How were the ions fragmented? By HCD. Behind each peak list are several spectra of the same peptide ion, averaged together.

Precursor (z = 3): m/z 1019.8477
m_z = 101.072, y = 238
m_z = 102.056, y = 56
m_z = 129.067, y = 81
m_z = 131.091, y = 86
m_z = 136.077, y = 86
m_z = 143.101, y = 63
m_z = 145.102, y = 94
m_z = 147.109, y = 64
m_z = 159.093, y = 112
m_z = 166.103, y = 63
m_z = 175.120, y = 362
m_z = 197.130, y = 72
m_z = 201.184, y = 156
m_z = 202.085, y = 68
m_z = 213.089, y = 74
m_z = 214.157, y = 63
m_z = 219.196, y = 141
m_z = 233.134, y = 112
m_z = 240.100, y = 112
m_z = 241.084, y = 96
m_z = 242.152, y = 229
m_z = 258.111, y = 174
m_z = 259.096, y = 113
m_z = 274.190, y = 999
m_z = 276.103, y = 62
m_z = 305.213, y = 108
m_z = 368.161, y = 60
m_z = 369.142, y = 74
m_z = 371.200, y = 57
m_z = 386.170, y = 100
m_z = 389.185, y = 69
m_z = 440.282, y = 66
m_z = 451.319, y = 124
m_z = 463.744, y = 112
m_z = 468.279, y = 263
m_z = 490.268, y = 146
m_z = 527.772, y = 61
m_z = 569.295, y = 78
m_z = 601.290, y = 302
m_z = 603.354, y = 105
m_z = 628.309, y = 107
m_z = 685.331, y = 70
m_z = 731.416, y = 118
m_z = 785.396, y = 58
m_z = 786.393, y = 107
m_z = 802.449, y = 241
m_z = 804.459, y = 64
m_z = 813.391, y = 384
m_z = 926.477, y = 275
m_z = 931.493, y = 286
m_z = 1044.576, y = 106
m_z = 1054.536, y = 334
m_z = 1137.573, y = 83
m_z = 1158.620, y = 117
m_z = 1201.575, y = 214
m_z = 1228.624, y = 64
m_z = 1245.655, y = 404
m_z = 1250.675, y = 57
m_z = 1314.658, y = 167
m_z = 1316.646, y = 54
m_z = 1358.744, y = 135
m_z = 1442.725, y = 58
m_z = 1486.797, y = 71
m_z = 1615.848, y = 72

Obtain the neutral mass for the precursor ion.
Applying (m/z − 1.00728) × 3 yields 3056.521 Da.

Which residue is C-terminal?
R, arginine.

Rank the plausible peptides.
1. (+304.21)-YC(+57.02)GQLQM(+15.99)IQEQISNLEAQITDVR [almost certain, 99%]

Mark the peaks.
101.072 → immonium Q
102.056 → immonium E
136.077 → immonium Y
175.120 → y1
202.085 → internal SN
214.157 → internal QL-28
240.100 → internal QE-18
242.152 → internal QL
258.111 → internal QE
274.190 → y2
276.103 → internal QM(+15.99)
305.213 → cleaved tag
368.161 → internal QEQ-18
371.200 → internal IQE
386.170 → internal QEQ
389.185 → internal LQM(+15.99)
440.282 → a1
468.279 → b1
490.268 → y4
603.354 → y5
628.309 → b2
685.331 → b3
731.416 → y6
785.396 → a4
802.449 → y7
813.391 → b4
926.477 → b5
931.493 → y8
1044.576 → y9
1054.536 → b6
1137.573 → b7-64
1158.620 → y10
1201.575 → b7
1228.624 → y11-17
1245.655 → y11
1250.675 → b8-64
1314.658 → b8
1358.744 → y12
1442.725 → b9
1486.797 → y13
1615.848 → y14

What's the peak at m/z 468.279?
m/z 468.279 is b1: the first residue (Y), charge 1+.

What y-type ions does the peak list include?
y1, y2, y4, y5, y6, y7, y8, y9, y10, y11, y12, y13 and y14.